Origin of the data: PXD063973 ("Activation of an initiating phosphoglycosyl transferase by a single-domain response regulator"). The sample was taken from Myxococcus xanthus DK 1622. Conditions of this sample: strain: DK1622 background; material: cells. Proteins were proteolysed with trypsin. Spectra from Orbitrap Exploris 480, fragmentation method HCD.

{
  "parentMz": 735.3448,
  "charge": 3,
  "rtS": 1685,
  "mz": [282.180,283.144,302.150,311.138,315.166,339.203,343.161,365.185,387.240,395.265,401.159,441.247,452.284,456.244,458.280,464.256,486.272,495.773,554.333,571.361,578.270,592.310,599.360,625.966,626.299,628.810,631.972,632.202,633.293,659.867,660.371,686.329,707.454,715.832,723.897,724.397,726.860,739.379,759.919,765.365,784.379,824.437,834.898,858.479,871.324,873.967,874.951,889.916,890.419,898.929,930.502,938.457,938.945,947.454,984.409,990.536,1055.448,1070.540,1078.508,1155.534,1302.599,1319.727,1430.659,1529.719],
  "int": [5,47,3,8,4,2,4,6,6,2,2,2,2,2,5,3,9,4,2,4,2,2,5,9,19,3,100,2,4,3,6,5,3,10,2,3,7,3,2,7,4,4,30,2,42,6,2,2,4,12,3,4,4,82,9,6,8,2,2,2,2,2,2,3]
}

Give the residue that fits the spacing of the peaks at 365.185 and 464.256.
A gap of 99.071 fits valine (V), residue mass 99.068.

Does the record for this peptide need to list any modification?
Negative.

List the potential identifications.
FYPQTDAERDELFQVMSK [90%]

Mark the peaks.
a2 283.144 | b2 311.138 | y3 365.185 | y4 464.256 | y5 592.310 | y16^3 631.972 | y17^3 686.329 | y12^2 726.860 | y6 739.379 | y13^2 784.379 | y14^2 834.898 | y15-H2O^2 889.916 | y15-NH3^2 890.419 | y15^2 898.929 | y16-NH3^2 938.945 | y16^2 947.454